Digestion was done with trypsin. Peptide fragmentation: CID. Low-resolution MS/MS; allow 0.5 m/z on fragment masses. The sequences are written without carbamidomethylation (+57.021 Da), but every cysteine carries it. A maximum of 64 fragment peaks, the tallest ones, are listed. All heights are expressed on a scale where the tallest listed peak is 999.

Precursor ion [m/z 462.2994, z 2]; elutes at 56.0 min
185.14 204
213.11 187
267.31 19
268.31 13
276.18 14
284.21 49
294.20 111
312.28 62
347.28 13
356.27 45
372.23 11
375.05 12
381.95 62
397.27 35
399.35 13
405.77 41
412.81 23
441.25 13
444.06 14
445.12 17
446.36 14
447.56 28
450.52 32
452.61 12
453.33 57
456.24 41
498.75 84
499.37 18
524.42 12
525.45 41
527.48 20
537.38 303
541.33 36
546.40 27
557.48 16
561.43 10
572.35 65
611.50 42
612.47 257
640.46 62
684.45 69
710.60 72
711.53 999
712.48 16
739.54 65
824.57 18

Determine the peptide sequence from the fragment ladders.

Taking the precursor at m/z 462.2994 with its charge of 2+, we get a neutral mass of 922.584 Da.

y ladder as read from the C-terminus, with water plus a proton (19.018) as the base:
y? 185.14: +166.12 = an unassigned stretch
y? 397.27: +212.13 = a gap (could be D + P, or L/I + V, in either order)
y? 525.45: +128.18 = K/Q
y? 612.47: +87.02 = S
y? 711.53: +99.06 = V
Last y ion to whole peptide (MH+): 212.06 = a gap (could be D + P, or L/I + V, in either order)

The b-ion series, read from the N-terminus, with a start of 1.007 (one proton):
b2 213.11: +212.10 = a gap (could be D + P, or L/I + V, in either order)
b3 312.28: +99.17 = V
b4 399.35: +87.07 = S
b6 640.46: +241.11 = a gap (could be K/Q + L/I, in either order)
b7 739.54: +99.08 = V
Between the last b ion and the whole peptide (MH+ - H2O): 166.04 = an unassigned stretch

Across the two ladders, b 640.46 to the complement of y 397.27: 113.13 = L/I

What the steps support is [gap 212.10]VS(K/Q)LV[gap 166.12]; they leave the rest open. Any L could be I.

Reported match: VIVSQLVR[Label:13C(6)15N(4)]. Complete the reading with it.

VI accounts for the 212.10 gap (calc. 212.152).
R[Label:13C(6)15N(4)] accounts for the 166.12 gap (calc. 166.109).
Total: 922.584 Da calculated, 922.584 Da from the precursor.

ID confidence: 0.99
Matched peaks: 185.14 = y1 | 397.27 = y3 | 525.45 = y4 | 612.47 = y5 | 711.53 = y6 | 356.27 = y6++ | 412.81 = y7++ | 213.11 = b2 | 312.28 = b3 | 399.35 = b4 | 640.46 = b6 | 739.54 = b7 | 294.20 = b3-H2O | 453.33 = p-H2O++ | 712.48 = y6 M+1